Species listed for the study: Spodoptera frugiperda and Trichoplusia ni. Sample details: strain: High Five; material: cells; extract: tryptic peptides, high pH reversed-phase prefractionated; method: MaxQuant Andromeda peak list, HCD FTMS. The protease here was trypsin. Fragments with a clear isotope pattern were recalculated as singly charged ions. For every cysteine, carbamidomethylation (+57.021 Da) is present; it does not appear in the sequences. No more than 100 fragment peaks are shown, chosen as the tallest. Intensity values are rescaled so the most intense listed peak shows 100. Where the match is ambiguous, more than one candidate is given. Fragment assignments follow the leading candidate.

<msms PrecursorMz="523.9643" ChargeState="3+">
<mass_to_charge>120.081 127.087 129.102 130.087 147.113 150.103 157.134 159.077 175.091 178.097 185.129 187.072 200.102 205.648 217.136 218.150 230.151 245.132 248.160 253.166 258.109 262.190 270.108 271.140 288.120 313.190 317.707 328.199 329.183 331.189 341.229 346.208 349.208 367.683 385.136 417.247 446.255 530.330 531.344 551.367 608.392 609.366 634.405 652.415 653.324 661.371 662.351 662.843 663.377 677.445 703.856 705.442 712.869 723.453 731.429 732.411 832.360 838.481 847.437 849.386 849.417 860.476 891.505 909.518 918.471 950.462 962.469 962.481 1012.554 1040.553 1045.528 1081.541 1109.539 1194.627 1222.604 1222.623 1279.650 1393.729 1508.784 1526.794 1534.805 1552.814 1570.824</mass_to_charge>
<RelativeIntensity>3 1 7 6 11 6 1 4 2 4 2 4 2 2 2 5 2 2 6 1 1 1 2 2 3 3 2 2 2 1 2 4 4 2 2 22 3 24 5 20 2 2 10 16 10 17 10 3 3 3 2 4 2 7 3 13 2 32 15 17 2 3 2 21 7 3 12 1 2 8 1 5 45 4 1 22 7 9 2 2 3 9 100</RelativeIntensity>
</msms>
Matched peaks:
147.113 → y1 +K
218.150 → y2 +A
346.208 → y3 +Q
417.247 → y4 +A
530.330 → y5 +L
661.371 → y6 +M
331.189 → y6^2+
732.411 → y7 +A
847.437 → y8 +D
918.471 → y9 +A
341.229 → b3 +LRA
551.367 → b5 +PL
652.415 → b6 +T
723.453 → b7 +A
838.481 → b8 +D
909.518 → b9 +A
1040.553 → b10 +M
129.102 → y1-H2O
130.087 → y1-NH3
328.199 → y3-H2O
329.183 → y3-NH3
253.166 → b2-NH3
127.087 → b2-NH3^2+
634.405 → b6-H2O
317.707 → b6-H2O^2+
705.442 → b7-H2O
891.505 → b9-H2O
446.255 → b9-H2O^2+
157.134 → internal-LA-CO
159.077 → internal-AD-CO
185.129 → internal-LA
187.072 → internal-AD
200.102 → internal-AQ
217.136 → internal-ML-CO
245.132 → internal-ML
258.109 → internal-ADA
270.108 → internal-TAD-H2O
271.140 → internal-AQA
288.120 → internal-TAD
313.190 → internal-LAQ
Sequence: LRAPLTADAMLAQAK
How sure: secure
Elemental formula: C68H120N20O20S | Precursor mass error: +0.1 ppm | Share of listed intensity explained: 47% | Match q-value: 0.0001 | Source protein: Uncharacterized protein LOC113492378 (LOC113492378, A0A7E5VBJ9) | Position in protein: 114-128 | Organism: Trichoplusia ni